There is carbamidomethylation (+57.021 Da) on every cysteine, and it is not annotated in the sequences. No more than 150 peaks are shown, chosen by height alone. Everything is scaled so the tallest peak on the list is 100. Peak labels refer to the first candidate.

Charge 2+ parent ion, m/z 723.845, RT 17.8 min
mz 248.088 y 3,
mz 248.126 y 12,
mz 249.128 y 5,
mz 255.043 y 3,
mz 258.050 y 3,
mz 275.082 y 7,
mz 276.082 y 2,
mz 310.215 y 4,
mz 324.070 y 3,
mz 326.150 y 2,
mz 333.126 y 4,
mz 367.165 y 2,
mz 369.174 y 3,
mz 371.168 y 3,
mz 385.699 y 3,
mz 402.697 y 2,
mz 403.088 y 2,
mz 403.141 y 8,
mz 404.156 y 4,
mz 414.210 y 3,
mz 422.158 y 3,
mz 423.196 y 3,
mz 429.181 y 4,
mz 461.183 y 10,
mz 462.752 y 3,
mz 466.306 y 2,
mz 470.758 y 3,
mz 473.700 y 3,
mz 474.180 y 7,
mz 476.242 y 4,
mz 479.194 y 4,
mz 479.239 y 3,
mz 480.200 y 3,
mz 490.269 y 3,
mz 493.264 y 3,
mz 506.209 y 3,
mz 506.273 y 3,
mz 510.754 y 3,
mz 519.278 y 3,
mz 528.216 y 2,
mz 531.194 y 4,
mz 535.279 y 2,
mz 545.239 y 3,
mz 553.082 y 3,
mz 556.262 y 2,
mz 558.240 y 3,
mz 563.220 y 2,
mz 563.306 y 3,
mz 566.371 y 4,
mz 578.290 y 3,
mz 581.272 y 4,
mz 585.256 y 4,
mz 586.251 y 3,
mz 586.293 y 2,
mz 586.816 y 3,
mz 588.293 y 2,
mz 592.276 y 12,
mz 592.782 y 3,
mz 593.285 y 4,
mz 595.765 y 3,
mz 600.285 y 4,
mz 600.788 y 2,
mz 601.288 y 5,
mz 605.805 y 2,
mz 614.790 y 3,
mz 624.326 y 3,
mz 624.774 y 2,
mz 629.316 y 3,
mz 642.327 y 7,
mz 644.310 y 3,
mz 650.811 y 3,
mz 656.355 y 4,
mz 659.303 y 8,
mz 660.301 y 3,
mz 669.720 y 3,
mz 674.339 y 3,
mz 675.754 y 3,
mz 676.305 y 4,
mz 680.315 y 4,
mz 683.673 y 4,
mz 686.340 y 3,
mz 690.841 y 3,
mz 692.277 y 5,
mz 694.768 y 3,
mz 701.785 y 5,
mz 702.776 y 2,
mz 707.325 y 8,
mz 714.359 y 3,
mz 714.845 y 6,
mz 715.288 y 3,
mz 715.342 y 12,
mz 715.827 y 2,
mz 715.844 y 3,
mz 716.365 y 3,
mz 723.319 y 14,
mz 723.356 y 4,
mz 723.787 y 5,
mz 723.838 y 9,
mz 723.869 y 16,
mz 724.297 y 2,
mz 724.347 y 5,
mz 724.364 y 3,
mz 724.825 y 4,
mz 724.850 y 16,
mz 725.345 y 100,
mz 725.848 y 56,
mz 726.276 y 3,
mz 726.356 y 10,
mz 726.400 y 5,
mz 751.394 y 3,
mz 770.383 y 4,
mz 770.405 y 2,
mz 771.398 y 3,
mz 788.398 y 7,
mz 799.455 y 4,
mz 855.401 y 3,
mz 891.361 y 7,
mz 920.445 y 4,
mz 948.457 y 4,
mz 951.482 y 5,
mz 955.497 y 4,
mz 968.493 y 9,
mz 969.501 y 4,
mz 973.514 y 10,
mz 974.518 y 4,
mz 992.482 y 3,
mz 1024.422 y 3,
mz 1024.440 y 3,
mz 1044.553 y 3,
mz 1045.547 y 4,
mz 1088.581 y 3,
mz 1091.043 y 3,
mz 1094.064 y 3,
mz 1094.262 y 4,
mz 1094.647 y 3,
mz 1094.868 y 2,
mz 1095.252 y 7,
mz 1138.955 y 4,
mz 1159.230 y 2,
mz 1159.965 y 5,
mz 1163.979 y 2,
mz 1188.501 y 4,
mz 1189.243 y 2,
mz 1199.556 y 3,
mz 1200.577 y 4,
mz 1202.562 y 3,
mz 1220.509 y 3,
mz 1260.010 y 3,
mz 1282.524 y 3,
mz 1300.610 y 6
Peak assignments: 248.126 is y2+ +TQ | 479.194 is y4+ +CA | 592.276 is y5+ +I | 788.398 is y7+ +PV | 973.514 is y9+ +GK | 1044.553 is y10+ +A | 586.816 is y11++ +Q | 275.082 is b2+ +CN | 403.141 is b3+ +Q | 474.180 is b4+ +A | 531.194 is b5+ +G | 659.303 is b6+ +K | 855.401 is b8+ +PV | 968.493 is b9+ +I | 1199.556 is b11+ +CA | 600.285 is b11++ | 1300.610 is b12+ +T | 650.811 is b12++ | 461.183 is y4-H2O+ | 770.383 is y7-H2O+ | 955.497 is y9-H2O+ | 578.290 is y11-NH3++ | 258.050 is b2-NH3+ | 951.482 is b9-NH3+ | 476.242 is b9-NH3++ | 556.262 is b10-NH3++ | 714.845 is precursor-H2O++ | 715.342 is precursor-NH3++ | 310.215 is int(PVI) | 333.126 is int(CAT) | 371.168 is int(NQAG) | 642.327 is int(PVICAT) | 249.128 is y2+ iso1 | 276.082 is b2+ iso1 | 593.285 is y5+ iso1 | 600.788 is b11++ iso1 | 660.301 is b6+ iso1 | 715.844 is precursor-NH3++ iso1 | 969.501 is b9+ iso1 | 974.518 is y9+ iso1
Sequence: CNQAGKPVICATQ 0.99
Modifications: only the fixed ones
Elemental formula: C58H99N19O20S2
Theoretical neutral mass: 1445.6755 Da
Matched intensity: 28%
Backbone bonds with an ion: 9 of 12
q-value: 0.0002

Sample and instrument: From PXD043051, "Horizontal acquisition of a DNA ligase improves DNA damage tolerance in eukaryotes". The sample under study is from Adineta vaga. The sample: material: whole animal soluble protein extract. For digestion, trypsin was used. For these measurements the instrument was timsTOF Pro.